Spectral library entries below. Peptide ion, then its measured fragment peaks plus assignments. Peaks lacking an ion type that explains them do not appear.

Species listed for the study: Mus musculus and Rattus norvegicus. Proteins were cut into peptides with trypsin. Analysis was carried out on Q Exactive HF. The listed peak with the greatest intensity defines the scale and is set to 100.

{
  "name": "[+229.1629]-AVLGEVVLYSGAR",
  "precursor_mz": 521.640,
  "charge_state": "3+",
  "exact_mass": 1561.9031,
  "productMz": [136.075,158.092,175.118,185.164,187.070,213.159,230.169,249.158,273.210,277.153,286.148,301.205,303.176,372.279,373.181,390.207,400.273,485.362,513.357,553.270,570.378,666.354,671.427,699.420,765.422,770.495,798.488,897.558],
  "abundance": [31.9,16.7,18.4,7.8,5.4,2.5,42.5,7.2,12.9,3.2,9.6,43.1,9.2,13.0,8.1,20.8,41.9,2.6,26.9,58.0,35.9,47.5,23.4,100.0,27.7,6.4,56.6,17.8],
  "ion": ["immonium Y","y1-NH3","y1","int VL-CO","int GE","int VL","cleaved tag","int LY-CO","a1","int LY","y3-NH3","b1","y3","a2","y4-NH3","y4","b2","a3","b3","y5","b4","y6","a5","b5","y7","a6","b6","b7"]
}
Confidence: very strong

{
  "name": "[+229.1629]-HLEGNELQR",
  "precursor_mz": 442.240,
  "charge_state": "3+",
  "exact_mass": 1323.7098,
  "productMz": [110.071,112.087,158.091,172.071,175.118,184.117,230.169,286.150,303.176,305.180,333.690,339.232,367.227,390.711,416.259,480.311,545.301,609.352,659.345,699.339,716.364,845.409],
  "abundance": [11.6,6.4,6.6,4.7,25.4,6.2,100.0,8.5,7.6,5.8,6.3,17.7,69.5,5.3,13.5,13.3,7.1,5.3,5.1,6.4,16.7,6.9],
  "ion": ["immonium H","immonium R-NH3","y1-NH3","int GN","y1","b1(2+)","cleaved tag","y2-NH3","y2","b3(2+)","b4(2+)","a1","b1","b5(2+)","y3","b2","y4","b3","y5","y6-NH3","y6","y7"]
}
Confidence: strong

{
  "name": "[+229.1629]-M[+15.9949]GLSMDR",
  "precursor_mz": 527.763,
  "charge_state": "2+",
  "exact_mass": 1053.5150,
  "productMz": [112.086,158.092,175.118,230.169,258.143,273.118,370.226,483.311,491.188,495.763,634.340,678.319,816.409,880.405],
  "abundance": [3.6,6.9,29.2,20.0,1.3,5.5,3.5,5.2,1.2,100.0,1.8,6.7,9.1,2.0],
  "ion": ["immonium R-NH3","y1-NH3","y1","cleaved tag","int GLS","y2-NH3","b2-CH4SO","b3-CH4SO","y4-NH3","prec-CH4SO(2+)","b4","y6","b6-CH4SO","b6"]
}
Confidence: strong

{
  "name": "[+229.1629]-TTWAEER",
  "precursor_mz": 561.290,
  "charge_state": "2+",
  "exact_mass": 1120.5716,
  "productMz": [158.091,159.091,175.118,230.169,260.138,287.133,288.132,304.160,331.216,432.264,552.287,590.347,618.343,689.381,690.320,818.421,947.460],
  "abundance": [15.5,25.8,50.1,100.0,5.0,4.6,5.9,40.7,16.5,20.3,4.7,5.3,14.8,19.6,4.5,36.9,6.0],
  "ion": ["y1-NH3","immonium W","y1","cleaved tag","int TW-CO","y2-NH3","int TW","y2","b1","b2","prec-H2O(2+)","a3","b3","b4","y5","b5","b6"]
}
Confidence: very strong